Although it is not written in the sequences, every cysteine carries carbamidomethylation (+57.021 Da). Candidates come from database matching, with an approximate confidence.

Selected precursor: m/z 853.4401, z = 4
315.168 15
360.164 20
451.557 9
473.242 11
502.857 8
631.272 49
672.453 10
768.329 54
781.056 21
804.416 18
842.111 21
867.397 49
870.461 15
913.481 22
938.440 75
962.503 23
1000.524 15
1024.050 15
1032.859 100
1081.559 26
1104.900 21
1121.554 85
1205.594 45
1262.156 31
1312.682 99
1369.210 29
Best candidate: VAGSPDFLTIATTRPETLFGDVALAVHPEDDR
Estimated confidence: 0.90
Formula: C151H236N40O50; Theoretical neutral mass: 3409.7154 Da; Cleavages seen: 10 of 31; Order not shown by the fragments: V1-S4, D6-F7, A11-L24, P28-R32
Interpreted peaks: 1032.86 (y28+++) | 1312.68 (y24++) | 938.44 (y8+) | 768.33 (y6+) | 631.27 (y5+) | 867.40 (y7+) | 1205.59 (y22++) | 1262.16 (y23++) | 1369.21 (y25++) | 870.46 (b17-H2O++) | 1000.52 (y27+++) | 315.17 (b4+) | 473.24 (int. PDFL)

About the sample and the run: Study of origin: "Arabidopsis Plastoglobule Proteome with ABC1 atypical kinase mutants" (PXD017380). Organism of origin: Arabidopsis thaliana. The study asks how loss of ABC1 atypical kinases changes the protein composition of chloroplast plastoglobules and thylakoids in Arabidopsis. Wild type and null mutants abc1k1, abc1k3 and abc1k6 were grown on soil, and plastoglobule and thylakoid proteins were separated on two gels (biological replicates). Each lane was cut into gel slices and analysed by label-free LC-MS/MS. Recorded for this sample: strain: Col-0; time: 2.5 weeks growth; medium: soil, 16 hour photoperiod. Enzyme used for proteolysis: trypsin. Acquisition was done on Q Exactive.